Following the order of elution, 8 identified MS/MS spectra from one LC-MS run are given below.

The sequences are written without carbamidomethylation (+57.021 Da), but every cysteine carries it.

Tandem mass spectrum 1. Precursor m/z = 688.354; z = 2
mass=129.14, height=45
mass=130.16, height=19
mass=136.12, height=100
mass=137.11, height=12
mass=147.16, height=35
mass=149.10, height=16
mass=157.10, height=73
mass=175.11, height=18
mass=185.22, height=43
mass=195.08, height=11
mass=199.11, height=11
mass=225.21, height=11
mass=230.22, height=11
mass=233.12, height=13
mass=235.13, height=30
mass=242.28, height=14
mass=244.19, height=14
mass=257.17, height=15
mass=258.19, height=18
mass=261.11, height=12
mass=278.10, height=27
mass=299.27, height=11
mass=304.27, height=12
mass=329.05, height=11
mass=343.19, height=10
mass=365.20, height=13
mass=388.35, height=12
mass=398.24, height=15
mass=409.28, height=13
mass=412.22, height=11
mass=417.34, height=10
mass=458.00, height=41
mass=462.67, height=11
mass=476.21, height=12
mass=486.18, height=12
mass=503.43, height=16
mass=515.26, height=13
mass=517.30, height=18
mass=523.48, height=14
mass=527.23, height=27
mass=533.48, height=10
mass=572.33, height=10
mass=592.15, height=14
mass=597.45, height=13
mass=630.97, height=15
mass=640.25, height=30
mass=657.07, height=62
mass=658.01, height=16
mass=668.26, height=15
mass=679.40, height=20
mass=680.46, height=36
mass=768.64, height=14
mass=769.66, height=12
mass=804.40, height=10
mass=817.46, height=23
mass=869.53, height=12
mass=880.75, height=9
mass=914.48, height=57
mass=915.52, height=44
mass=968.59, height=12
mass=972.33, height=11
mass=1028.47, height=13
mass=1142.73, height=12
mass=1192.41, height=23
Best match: AIYNPHYEIQK (confidence 99%)
Modified residues: none | Order not fixed by the main ion series: A1-I2, I9-Q10
Ion assignments: y1-H2O at 129.14; Y immonium at 136.12; y1 at 147.16; a2 at 157.10; b2 at 185.22; y2-H2O at 257.17; y2-NH3 at 258.19; y3 at 388.35; y6^2+ at 409.28; y7^2+ at 458.00; y4 at 517.30; y5 at 680.46; y6 at 817.46; y7 at 914.48; y8 at 1028.47

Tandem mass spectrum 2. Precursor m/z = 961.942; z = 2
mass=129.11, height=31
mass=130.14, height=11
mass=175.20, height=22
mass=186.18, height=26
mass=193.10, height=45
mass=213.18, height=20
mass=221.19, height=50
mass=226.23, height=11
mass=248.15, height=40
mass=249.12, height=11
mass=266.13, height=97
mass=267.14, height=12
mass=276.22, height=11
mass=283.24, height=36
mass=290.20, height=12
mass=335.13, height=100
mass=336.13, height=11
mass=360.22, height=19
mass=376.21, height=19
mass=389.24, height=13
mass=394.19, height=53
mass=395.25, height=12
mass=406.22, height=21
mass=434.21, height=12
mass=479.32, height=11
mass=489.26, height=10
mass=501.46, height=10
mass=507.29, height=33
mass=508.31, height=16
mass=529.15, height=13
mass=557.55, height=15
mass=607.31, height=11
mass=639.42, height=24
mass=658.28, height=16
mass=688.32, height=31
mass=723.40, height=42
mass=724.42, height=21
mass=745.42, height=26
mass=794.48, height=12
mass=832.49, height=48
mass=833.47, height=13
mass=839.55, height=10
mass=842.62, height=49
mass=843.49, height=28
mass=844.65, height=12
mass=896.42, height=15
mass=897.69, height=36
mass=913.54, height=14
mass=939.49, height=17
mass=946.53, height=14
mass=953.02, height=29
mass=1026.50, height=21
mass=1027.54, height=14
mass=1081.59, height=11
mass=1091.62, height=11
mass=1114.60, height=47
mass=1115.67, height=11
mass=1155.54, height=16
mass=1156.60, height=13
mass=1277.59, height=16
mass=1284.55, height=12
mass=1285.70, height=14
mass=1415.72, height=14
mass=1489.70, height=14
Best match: GYNVPDYPANPKTDDEK (confidence 99%)
Modified residues: none | Order not fixed by the main ion series: G1-Y2, P5-D6, P8-A9, P11-K12, T13-D15, E16-K17
Ion assignments: y1-H2O at 129.11; a2 at 193.10; b2 at 221.19; y2 at 276.22; b3 at 335.13; a4 at 406.22; b4 at 434.21; y4-NH3 at 489.26; y5 at 607.31; y11^2+ at 639.42; y13^2+ at 745.42; y7 at 832.49; y7 iso1 at 833.47; y8 at 946.53; precursor-H2O^2+ at 953.02; b10 at 1091.62; y10 at 1114.60; y10 iso1 at 1115.67; y11 at 1277.59; y13 at 1489.70

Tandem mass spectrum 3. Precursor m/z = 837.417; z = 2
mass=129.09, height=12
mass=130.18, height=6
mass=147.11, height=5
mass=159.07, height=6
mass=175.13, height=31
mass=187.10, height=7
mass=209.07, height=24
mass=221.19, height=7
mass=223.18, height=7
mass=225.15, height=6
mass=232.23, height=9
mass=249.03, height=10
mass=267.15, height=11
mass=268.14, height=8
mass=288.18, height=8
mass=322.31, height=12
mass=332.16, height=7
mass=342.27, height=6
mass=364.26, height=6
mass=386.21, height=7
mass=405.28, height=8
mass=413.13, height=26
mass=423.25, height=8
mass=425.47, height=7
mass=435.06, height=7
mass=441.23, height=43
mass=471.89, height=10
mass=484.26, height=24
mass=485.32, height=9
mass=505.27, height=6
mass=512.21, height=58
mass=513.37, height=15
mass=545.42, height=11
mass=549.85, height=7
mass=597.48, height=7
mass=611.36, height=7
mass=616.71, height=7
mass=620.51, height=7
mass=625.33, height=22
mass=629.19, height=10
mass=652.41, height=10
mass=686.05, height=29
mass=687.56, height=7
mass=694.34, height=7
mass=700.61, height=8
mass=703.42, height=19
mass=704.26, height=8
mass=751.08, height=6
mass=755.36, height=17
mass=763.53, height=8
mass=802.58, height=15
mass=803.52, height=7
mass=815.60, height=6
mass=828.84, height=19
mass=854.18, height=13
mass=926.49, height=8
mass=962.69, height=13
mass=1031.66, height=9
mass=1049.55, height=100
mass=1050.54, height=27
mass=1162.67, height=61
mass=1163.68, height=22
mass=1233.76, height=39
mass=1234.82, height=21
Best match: SSEHAISCVSAGSILR (confidence 99%)
Modified residues: only the fixed ones | Order not fixed by the main ion series: S1-E3, S10-A11, G12-I14, L15-R16
Ion assignments: a2 at 147.11; y1 or b2 at 175.13; y2 at 288.18; a4 at 413.13; b4-H2O at 423.25; b4 at 441.23; a5 at 484.26; b5 at 512.21; b5 iso1 at 513.37; y5 at 545.42; a6 at 597.48; b6 at 625.33; y13^2+ at 686.05; b7-H2O at 694.34; y7 at 703.42; y7 iso1 at 704.26; y8 at 802.58; y8 iso1 at 803.52; y9 at 962.69; y10-H2O at 1031.66; y10 at 1049.55; y10 iso1 at 1050.54; y11 at 1162.67; y11 iso1 at 1163.68; y12 at 1233.76; y12 iso1 at 1234.82

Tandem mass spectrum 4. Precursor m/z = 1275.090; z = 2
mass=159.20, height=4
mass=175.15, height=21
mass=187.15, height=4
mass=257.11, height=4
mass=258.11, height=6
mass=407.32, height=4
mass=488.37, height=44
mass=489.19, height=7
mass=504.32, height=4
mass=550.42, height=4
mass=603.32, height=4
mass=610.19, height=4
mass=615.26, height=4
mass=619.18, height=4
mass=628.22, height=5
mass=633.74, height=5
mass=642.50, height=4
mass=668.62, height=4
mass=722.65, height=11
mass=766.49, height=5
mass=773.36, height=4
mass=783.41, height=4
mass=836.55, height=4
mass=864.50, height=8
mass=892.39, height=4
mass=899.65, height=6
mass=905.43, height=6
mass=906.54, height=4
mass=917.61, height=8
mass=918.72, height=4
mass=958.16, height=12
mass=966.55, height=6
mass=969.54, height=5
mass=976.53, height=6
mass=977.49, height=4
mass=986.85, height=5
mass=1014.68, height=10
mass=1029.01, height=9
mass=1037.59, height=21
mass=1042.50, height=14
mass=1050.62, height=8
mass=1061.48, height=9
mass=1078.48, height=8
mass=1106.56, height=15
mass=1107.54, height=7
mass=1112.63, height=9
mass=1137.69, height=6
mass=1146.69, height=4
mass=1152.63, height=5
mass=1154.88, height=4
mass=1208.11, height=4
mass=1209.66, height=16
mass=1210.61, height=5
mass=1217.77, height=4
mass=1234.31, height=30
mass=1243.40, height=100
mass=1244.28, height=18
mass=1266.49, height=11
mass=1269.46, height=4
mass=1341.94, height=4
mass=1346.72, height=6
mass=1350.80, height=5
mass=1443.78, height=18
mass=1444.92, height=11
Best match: SVAETM[Oxidation]GNYHPHGDASIYDTLVR (confidence 99%)
Modified residues: oxidation on M6 | Order not fixed by the main ion series: S1-V2, E4-M6, G7-Y9, S16-I17, T20-V22
Ion assignments: a2 at 159.20; y1 at 175.15; b2 at 187.15; y2-NH3 at 257.11; b3 at 258.11; y4 at 488.37; y4 iso1 at 489.19; y5 at 603.32; y13^2+ at 722.65; y6 at 766.49; y17^2+ at 958.16; y8 at 966.55; b9 at 969.54; y9 at 1037.59; a10 at 1078.48; b10 at 1106.56; b10 iso1 at 1107.54; y20^2+ at 1146.69; y10 at 1152.63; y11 at 1209.66; y11 iso1 at 1210.61; y12 at 1346.72; y13 at 1443.78; y13 iso1 at 1444.92

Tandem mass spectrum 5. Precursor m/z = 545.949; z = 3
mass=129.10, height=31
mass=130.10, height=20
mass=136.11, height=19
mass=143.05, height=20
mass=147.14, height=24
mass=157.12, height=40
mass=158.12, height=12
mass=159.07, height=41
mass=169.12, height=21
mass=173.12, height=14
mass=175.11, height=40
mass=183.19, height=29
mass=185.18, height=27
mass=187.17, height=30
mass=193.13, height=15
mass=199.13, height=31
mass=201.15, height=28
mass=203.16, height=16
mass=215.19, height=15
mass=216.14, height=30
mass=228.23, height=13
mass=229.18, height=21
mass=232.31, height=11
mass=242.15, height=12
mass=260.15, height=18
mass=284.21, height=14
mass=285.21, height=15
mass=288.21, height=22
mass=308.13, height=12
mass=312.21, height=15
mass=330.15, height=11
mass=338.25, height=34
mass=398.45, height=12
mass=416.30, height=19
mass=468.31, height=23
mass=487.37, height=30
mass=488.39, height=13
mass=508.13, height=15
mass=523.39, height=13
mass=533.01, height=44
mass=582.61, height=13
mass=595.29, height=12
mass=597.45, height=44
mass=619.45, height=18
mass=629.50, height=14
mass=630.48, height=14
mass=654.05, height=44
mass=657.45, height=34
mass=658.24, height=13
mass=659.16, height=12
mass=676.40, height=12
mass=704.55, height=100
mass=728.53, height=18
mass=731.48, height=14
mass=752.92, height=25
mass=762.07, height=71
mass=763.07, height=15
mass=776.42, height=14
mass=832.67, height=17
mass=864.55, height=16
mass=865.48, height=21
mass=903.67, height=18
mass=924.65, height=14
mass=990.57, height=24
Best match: LDTLEEALRQEYR (confidence 99%)
Modified residues: none | Order not fixed by the main ion series: L8-R9, Q10-E11
Ion assignments: Y immonium at 136.11; y1-H2O at 157.12; y1 at 175.11; a2 at 201.15; b2 at 229.18; b3-H2O at 312.21; b3 at 330.15; y2 at 338.25; y7^2+ at 468.31; y8^2+ at 533.01; y4 at 595.29; y9^2+ at 597.45; y10^2+ at 654.05; y11^2+ at 704.55; b12^2+ at 731.48; y12^2+ at 762.07; y6 at 864.55

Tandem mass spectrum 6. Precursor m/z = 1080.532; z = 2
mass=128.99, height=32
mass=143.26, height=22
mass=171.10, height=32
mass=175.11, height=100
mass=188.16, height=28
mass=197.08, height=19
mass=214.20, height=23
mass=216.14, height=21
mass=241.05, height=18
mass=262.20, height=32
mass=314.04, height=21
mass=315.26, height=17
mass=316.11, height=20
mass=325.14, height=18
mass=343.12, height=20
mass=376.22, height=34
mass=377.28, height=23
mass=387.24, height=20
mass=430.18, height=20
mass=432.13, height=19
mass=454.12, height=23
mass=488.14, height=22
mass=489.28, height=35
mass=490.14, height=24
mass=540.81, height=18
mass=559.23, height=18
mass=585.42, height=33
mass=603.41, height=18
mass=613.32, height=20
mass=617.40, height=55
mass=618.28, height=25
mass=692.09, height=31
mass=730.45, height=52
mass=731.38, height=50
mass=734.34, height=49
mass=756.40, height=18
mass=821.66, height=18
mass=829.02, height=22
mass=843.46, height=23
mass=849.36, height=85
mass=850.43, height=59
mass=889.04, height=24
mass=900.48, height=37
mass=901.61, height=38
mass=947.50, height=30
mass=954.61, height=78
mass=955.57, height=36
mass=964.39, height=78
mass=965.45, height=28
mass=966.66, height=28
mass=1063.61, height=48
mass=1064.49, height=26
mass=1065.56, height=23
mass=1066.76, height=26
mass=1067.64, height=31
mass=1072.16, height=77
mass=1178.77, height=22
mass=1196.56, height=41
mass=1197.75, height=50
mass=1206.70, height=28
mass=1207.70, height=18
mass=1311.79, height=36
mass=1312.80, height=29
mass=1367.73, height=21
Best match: VFSREDDDELPAGVNELVR (confidence 90%)
Modified residues: none | Order not fixed by the main ion series: V1-D6, P11-E16, L17-V18
Ion assignments: y1 at 175.11; b3-H2O at 316.11; y3 at 387.24; y5-NH3 at 613.32; b6 at 734.34; b7 at 849.36; b7 iso1 at 850.43; b8-NH3 at 947.50; y9 at 954.61; y9 iso1 at 955.57; b8 at 964.39; b8 iso1 at 965.45; y10 at 1067.64; y11 at 1196.56; y12 at 1311.79; y12 iso1 at 1312.80

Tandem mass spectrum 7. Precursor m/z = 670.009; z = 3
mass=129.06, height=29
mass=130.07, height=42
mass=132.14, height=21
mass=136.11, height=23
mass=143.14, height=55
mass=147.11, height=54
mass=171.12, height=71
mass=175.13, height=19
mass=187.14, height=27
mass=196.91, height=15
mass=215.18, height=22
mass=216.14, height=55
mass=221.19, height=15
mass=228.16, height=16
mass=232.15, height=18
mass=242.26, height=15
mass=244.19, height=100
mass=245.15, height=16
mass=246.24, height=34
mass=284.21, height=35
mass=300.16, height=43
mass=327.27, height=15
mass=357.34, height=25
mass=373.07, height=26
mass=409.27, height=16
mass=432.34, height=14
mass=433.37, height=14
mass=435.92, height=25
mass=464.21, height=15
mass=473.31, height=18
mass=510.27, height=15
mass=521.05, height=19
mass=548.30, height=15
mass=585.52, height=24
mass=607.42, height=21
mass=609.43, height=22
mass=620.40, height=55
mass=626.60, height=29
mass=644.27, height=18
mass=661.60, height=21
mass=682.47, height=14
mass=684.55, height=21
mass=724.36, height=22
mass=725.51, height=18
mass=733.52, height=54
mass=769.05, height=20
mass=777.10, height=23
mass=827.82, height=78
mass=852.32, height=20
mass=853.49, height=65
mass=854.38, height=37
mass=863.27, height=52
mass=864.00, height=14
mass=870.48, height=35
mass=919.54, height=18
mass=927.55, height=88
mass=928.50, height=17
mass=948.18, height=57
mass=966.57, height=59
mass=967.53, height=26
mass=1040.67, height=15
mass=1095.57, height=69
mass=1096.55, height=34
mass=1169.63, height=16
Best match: IGLATADDIRNWSYGEVK (confidence 99%)
Modified residues: none | Order not fixed by the main ion series: A6-I9, R10-W12, S13-Y14, G15-E16
Ion assignments: y1-H2O at 129.06; y1-NH3 at 130.07; Y immonium at 136.11; a2 at 143.14; y1 at 147.11; b2 at 171.12; y2-H2O at 228.16; y2 at 246.24; b3 at 284.21; a4 at 327.27; y4 at 432.34; b9^2+ at 435.92; y6 at 682.47; y13^2+ at 777.10; y14^2+ at 827.82; y15^2+ at 863.27; b9 at 870.48; y16^2+ at 919.54; y17^2+ at 948.18

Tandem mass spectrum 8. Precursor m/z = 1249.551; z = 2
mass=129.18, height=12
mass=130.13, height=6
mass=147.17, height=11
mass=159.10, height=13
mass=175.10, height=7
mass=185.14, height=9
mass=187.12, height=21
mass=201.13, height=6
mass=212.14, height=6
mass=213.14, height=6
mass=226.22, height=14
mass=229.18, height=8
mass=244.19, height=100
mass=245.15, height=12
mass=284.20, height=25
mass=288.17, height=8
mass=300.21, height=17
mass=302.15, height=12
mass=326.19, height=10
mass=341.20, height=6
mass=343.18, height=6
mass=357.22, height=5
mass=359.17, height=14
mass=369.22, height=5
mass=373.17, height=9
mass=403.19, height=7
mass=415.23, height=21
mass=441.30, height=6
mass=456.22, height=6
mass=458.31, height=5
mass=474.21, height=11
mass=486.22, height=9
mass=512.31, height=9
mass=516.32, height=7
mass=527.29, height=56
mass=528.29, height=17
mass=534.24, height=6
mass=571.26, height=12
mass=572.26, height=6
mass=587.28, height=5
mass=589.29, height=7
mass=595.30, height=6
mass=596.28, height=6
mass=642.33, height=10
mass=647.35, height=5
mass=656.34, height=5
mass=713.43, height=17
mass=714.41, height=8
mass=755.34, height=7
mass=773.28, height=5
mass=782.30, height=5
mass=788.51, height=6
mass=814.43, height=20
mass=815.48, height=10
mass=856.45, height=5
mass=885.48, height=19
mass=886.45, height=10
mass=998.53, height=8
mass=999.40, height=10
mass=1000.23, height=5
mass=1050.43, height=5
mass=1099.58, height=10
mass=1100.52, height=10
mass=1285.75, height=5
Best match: DALDADGDDPNNWTLATGEPADPK (confidence 99%)
Modified residues: none | Order not fixed by the main ion series: D1-A2, D6-D8, D9-N12, P20-A21
Ion assignments: y1-H2O at 129.18; y1 at 147.17; b2 at 187.12; y2-H2O at 226.22; y2 at 244.19; b3 at 300.21; y3-H2O at 341.20; y3 at 359.17; b4 at 415.23; a5 at 458.31; b5 at 486.22; y5 at 527.29; y5 iso1 at 528.29; y6 at 656.34; y7 at 713.43; y7 iso1 at 714.41; b8-H2O at 755.34; b8 at 773.28; y8 at 814.43; y8 iso1 at 815.48; y9 at 885.48; y9 iso1 at 886.45; y10 at 998.53; y11 at 1099.58; y12 at 1285.75

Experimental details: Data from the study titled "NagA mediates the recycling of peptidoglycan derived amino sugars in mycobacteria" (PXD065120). The sample was sourced from Mycolicibacterium smegmatis. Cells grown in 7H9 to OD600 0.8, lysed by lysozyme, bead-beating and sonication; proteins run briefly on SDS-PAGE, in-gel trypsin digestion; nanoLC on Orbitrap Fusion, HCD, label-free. Digestion was done with trypsin. What were the spectra measured on? Orbitrap Fusion. Fragment masses are of low resolution, good to about 0.5 m/z.